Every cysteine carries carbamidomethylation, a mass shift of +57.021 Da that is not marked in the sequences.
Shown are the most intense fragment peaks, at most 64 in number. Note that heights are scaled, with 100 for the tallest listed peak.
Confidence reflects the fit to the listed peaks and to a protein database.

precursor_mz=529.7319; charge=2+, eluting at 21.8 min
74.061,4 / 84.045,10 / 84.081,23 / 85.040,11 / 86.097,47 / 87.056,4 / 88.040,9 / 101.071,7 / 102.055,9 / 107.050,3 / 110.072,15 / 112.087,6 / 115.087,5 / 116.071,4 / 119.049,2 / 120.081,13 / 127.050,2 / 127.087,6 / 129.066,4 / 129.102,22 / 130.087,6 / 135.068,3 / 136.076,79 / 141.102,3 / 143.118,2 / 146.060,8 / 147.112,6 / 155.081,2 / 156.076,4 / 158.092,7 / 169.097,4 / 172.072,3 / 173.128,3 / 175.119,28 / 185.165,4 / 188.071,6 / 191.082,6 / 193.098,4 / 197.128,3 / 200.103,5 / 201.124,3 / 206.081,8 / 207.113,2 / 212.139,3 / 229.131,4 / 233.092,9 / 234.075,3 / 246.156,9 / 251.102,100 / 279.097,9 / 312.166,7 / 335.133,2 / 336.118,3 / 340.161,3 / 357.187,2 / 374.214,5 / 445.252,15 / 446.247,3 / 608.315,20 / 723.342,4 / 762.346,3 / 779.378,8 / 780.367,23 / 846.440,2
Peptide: DYGN[Deamidated]YAQAR (99%)
Formula: C45H63N13O17; Calculated monoisotopic mass: 1057.4465 Da; Matched intensity: 54%; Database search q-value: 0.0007; Stretches of unproven order: D1-Y2
Peaks accounted for: y1 = 175.12, y2 = 246.16, y3 = 374.21, y4 = 445.25, y5 = 608.32, y6 = 723.34, y7 = 780.37, b2 = 279.10, b3 = 336.12, y1-17 = 158.09, y2-17 = 229.13, y3-17 = 357.19, a1 = 88.04, a2 = 251.10, internal-AQ = 200.10, Q-17 immonium = 84.05, Q immonium = 101.07, R-17 immonium = 112.09, Y immonium = 136.08

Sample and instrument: The protein sample was treated with trypsin for digestion. Peptide fragmentation: HCD.